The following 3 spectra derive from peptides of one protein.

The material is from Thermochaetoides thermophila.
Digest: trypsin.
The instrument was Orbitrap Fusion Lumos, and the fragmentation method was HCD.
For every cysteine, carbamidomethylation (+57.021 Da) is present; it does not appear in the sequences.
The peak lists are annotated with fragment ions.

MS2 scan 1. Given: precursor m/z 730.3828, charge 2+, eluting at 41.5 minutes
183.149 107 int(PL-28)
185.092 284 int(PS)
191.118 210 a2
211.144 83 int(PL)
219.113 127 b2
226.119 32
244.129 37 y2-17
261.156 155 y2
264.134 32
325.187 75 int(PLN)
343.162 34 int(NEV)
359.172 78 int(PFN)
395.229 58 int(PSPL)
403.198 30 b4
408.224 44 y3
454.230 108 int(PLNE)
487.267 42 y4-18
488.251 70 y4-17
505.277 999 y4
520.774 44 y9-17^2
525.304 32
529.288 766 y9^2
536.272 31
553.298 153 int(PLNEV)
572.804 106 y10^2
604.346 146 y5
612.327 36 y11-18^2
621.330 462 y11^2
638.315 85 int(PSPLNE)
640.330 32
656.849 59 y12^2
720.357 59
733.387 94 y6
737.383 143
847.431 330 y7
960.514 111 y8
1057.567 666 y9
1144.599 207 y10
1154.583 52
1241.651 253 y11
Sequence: FAPSPLNEVPFNK (99%)

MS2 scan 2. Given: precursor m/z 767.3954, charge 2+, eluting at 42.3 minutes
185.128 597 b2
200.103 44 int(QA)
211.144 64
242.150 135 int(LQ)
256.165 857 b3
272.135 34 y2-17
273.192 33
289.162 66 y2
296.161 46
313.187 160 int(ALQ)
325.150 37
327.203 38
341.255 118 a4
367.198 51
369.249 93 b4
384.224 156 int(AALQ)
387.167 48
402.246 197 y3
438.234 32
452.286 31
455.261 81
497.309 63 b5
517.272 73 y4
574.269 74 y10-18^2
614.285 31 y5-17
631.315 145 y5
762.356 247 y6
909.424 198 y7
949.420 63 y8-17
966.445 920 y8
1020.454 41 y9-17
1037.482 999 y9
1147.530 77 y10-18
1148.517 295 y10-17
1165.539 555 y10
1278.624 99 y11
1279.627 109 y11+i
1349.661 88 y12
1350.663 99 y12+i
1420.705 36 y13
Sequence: IAALQAGFMNDLNR (99%)

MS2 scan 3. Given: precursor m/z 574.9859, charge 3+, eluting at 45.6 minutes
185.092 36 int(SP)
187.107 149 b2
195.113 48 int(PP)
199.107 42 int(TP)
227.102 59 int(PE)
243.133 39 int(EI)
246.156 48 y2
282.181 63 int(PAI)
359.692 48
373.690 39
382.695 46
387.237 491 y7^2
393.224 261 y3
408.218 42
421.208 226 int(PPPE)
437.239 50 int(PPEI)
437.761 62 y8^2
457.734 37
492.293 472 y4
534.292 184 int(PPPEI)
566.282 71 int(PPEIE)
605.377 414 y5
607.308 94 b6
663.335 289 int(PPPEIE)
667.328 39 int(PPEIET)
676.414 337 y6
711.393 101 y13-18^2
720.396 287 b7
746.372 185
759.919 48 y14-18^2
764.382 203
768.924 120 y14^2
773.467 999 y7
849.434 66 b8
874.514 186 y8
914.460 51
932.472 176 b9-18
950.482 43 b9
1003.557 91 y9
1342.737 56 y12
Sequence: VSPPPEIETPAIVFAR (99%)

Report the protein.
Altered inheritance of mitochondria protein 21 (CTHT_0042770, G0SAM1, Chaetomium thermophilum).

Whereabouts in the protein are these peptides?
FAPSPLNEVPFNK (46-58), VSPPPEIETPAIVFAR (499-514), IAALQAGFMNDLNR (698-711).

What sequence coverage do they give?
The peptides cover 43 of the 936 residues, i.e. 5%.